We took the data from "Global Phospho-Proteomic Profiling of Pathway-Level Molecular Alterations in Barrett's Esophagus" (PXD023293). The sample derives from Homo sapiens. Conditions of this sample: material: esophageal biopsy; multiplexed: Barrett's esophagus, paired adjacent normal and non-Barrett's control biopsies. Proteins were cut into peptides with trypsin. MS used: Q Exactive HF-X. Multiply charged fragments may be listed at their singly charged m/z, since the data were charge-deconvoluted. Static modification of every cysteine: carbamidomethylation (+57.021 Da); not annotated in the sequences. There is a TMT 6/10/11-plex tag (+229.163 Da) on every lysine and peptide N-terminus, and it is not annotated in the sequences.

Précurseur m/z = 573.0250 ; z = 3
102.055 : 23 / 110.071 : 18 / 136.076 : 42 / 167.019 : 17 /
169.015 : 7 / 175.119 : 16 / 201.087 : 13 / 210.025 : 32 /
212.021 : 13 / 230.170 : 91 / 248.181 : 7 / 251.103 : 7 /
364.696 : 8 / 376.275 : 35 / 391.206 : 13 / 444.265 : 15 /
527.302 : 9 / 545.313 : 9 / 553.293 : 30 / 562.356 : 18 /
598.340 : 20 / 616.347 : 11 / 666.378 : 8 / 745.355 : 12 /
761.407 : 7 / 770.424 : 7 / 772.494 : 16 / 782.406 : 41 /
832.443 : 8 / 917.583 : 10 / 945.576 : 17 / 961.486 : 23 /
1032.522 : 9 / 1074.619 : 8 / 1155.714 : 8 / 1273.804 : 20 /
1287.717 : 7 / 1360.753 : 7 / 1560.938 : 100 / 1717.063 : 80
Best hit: VDGSKPIWK
Estimated confidence: 98%
Other candidates: none found
Theoretical neutral mass: 1716.0543 Da
Intensity explained: 37%
Backbone bonds with an ion: 4 of 8
Neutral mass: 1716.053 Da
Residues the ladder does not order: V1-D2, G3-K5, P6-I7
Assignments: 230.170: tag ion; 376.275: y1; 444.265: b2; 562.356: y2; 772.494: y4; 917.583: a5; 945.576: b5; 1155.714: b7; 1273.804: y7; 1717.063: parent